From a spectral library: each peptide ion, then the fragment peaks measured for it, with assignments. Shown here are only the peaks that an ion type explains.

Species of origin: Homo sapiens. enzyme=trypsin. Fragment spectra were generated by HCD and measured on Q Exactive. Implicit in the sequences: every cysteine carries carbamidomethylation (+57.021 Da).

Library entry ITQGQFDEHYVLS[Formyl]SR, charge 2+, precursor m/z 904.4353
  [101.071,34] immonium Q
  [175.119,15] y1
  [186.087,16] internal QG
  [187.144,19] a2
  [197.128,17] b2-H2O
  [215.139,15] b2
  [230.113,19] internal TQ
  [262.151,9] y2
  [287.135,10] internal TQG
  [314.146,16] internal QGQ
  [325.187,19] b3-H2O
  [377.177,31] y3
  [400.219,11] b4
  [415.193,11] internal TQGQ
  [490.261,46] y4
  [589.329,48] y5
  [640.799,12] y10++
  [696.316,13] y11-NH3++
  [733.337,46] y12++
  [752.392,57] y6
  [788.361,33] y13-H2O++
  [788.854,83] y13-NH3++
  [797.369,20] y13++
  [838.887,10] y14-H2O++
  [839.383,15] y14-NH3++
  [847.889,57] y14++
  [872.417,8] y7-NH3
  [889.451,61] y7
  [895.426,15] p-H2O++
  [895.923,23] p-NH3++
  [1018.493,61] y8
  [1028.478,9] a9
  [1056.472,18] b9
  [1133.520,71] y9
  [1219.537,18] b10
  [1280.589,100] y10
  [1318.606,16] b11
  [1391.625,8] y11-NH3
  [1408.647,22] y11
  [1448.635,9] y12-NH3
  [1465.669,86] y12
  [1576.703,10] y13-NH3
  [1593.724,14] y13
Conf.: highly likely
Alternatives: ITQGQFDEHYVLSS[Formyl]R [less likely]

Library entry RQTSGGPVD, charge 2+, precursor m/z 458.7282
  [112.087,1] immonium R-NH3
  [134.045,4] y1
  [169.133,8] internal PV-CO
  [197.128,2] internal PV
  [256.632,2] b5-H2O++
  [285.143,1] b6-H2O++
  [285.166,1] b2
  [294.148,4] b6++
  [330.165,2] y3
  [333.669,2] b7-H2O++
  [342.674,5] b7++
  [473.247,1] b4
  [530.267,3] b5
  [559.293,4] a6
  [569.277,2] b6-H2O
  [587.288,100] b6
  [755.414,6] a8
  [783.410,4] b8
Conf.: almost certain